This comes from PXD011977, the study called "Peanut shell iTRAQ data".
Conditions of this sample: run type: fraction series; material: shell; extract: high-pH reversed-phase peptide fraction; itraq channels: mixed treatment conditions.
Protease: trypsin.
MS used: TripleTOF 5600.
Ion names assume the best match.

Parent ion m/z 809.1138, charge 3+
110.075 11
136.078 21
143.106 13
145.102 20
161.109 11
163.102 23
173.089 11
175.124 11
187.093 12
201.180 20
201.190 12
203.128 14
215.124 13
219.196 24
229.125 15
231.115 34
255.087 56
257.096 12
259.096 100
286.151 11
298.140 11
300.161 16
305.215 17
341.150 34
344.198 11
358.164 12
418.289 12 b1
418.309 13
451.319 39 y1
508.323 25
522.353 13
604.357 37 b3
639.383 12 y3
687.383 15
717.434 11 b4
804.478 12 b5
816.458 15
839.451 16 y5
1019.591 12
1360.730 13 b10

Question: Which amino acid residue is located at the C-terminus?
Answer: That is lysine (K).

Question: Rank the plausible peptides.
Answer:
#1 [iTRAQ8plex]-IADLSSQINNLLAEMGK[iTRAQ8plex], probability 99%

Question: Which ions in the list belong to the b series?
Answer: b1, b3, b4, b5 and b10.

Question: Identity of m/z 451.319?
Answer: The ion y1 accounts for m/z 451.319: the last residue (K), charge 1+.